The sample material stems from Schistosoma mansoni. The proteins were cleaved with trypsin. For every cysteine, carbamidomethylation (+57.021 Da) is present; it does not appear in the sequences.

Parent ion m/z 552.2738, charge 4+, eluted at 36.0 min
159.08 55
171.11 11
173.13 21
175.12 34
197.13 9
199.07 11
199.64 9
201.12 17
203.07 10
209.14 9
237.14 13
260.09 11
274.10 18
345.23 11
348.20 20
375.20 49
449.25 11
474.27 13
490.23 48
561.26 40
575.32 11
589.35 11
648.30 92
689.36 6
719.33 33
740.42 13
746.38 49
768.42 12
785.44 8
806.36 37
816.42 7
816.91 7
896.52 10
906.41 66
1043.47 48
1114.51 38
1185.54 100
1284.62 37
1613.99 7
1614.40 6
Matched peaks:
175.12: y1 +R
345.23: y3 +VA
474.27: y4 +E
575.32: y5 +T
689.36: y6 +N
746.38: y7 +G
906.41: y8 +C
1043.47: y9 +H
1114.51: y10 +A
1185.54: y11 +A
1284.62: y12 +V
159.08: b2 +TG
274.10: b3 +D
171.11: internal VA
173.13: internal SL-CO
201.12: internal SL
203.07: internal DS
209.14: internal HV-CO
237.14: internal HV
260.09: internal GDS
348.20: internal PLH
449.25: internal TPLH
589.35: internal PLHVAA
Peptide call: TGDSLTPLHVAAHCGNTEVAR, 99%
Intensity explained: 61%; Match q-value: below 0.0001; Stretches of unproven order: T1-G2, S4-H9, V19-A20
Further peaks fit a co-eluting peptide: HYRPTIKPTTGFSASADAER (4+), giving y3 375.20, y4 490.23, y5 561.26, y6 648.30, y7 719.33, b6 768.42, y8 806.36, b7 896.52